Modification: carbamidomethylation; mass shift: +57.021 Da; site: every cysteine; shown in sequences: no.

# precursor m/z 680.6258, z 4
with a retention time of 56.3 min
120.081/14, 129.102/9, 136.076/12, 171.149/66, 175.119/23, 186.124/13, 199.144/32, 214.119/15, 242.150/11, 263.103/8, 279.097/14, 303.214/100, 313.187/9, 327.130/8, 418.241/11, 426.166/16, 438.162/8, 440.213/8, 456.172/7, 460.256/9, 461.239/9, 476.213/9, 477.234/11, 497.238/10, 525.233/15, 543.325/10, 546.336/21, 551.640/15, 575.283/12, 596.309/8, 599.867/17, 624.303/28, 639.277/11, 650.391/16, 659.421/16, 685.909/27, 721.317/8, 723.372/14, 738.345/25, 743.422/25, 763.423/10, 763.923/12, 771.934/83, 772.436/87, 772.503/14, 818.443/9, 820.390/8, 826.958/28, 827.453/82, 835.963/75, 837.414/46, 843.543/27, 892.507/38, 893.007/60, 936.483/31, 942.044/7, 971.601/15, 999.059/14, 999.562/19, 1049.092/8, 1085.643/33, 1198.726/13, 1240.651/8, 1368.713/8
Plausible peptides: {"VVYDFVNVIQGDATLNQALIKDKR": 0.99}
Precursor mass error: +1.3 ppm | Cleavages seen: 21 of 23 | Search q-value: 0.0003 | Organism: Escherichia coli | Neutral mass: 2718.474 Da
Peak assignments: F immonium 120.081, Y immonium 136.076, a_2 171.149, y_1 175.119, VN-CO internal 186.124, b_2 199.144, VN internal 214.119, IQ internal 242.150, DF internal 263.103, YD internal 279.097, y_2 303.214, VNV internal 313.187, y_3 418.241, YDF internal 426.166, FVNV internal 460.256, DFVN internal 476.213, b_4 477.234, VYDF internal 525.233, y_9²⁺ 543.325, y_4 546.336, a_5 596.309, y_10²⁺ 599.867, b_5 624.303, y_11²⁺ 650.391, y_5 659.421, y_12²⁺ 685.909, b_6 723.372, y_13²⁺ 743.422, y_14-NH3²⁺ 763.423, y_14-NH3²⁺+i 763.923, y_14²⁺ 771.934, y_14²⁺+i 772.436, y_6 772.503, b_7-NH3 820.390, y_15-H2O²⁺ 826.958, y_15-NH3²⁺ 827.453, y_15²⁺ 835.963, b_7 837.414, y_7 843.543, y_16²⁺ 892.507, y_16²⁺+i 893.007, b_8 936.483, y_17²⁺ 942.044, y_8 971.601, y_18²⁺ 999.059, y_18²⁺+i 999.562, y_9 1085.643, y_10 1198.726

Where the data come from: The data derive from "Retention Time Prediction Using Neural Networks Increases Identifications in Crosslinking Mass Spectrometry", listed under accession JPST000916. Taxon: Escherichia coli. Recorded for this sample: material: Fanconi anaemia monoubiquitin ligase complex; extract: SCX fractionation; fraction: SCX 25 to 28. Protease: trypsin. Analysis was carried out on Q Exactive.